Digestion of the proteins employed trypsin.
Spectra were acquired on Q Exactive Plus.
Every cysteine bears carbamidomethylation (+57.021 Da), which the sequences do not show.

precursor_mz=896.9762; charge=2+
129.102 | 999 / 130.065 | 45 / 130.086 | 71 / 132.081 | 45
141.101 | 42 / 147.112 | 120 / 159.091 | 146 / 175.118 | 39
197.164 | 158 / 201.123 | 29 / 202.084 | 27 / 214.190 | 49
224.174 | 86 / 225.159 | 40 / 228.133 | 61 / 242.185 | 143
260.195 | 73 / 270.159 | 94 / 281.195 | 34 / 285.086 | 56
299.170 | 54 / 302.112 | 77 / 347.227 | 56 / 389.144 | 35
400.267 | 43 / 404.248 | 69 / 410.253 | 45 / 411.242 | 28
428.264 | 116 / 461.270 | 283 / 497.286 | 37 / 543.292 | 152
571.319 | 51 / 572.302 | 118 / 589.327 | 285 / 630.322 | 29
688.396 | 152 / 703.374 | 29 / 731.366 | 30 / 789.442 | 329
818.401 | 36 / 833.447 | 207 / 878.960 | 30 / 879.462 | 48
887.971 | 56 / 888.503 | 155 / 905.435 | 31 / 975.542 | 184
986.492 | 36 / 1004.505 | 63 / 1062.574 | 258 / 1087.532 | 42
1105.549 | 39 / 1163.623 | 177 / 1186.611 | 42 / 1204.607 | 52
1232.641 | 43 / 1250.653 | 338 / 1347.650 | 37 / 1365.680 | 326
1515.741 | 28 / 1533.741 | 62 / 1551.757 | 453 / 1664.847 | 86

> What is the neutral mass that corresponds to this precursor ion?
1791.938 Da; that is (m/z − 1.00728) times 2.

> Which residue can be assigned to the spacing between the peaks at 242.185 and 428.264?
Gap: 186.079 | Match: tryptophan (W) | Residue mass: 186.079

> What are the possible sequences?
#1 KIWDSTSSVTVQGGSLK, 0.99

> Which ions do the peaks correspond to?
y1-H2O (129.102) | y1-NH3 (130.086) | y1 (147.112) | imm(W) (159.091) | VT internal (201.123) | a2 (214.190) | b2-H2O (224.174) | b2-NH3 (225.159) | VQ internal (228.133) | b2 (242.185) | y2 (260.195) | WD internal (302.112) | y3 (347.227) | WDS internal (389.144) | a3 (400.267) | y4 (404.248) | b3-H2O (410.253) | b3-NH3 (411.242) | b3 (428.264) | y5 (461.270) | b4 (543.292) | y6-H2O (571.319) | y6-NH3 (572.302) | y6 (589.327) | b5 (630.322) | y7 (688.396) | a6 (703.374) | b6 (731.366) | y8 (789.442) | b7 (818.401) | prec-H2O++ (887.971) | y9 (888.503) | b8 (905.435) | y10 (975.542) | b9-H2O (986.492) | b9 (1004.505) | y11 (1062.574) | b10-H2O (1087.532) | b10 (1105.549) | y12 (1163.623) | b11-H2O (1186.611) | b11 (1204.607) | y13-H2O (1232.641) | y13 (1250.653) | y14 (1365.680) | b15-H2O (1515.741) | b15 (1533.741) | y15 (1551.757) | y16 (1664.847)

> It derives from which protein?
Uncharacterized protein (PTTT1_LOCUS37588, A0A8J9X4X0), residues 31 to 47.

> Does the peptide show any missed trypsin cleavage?
Uncut after K1; total 1.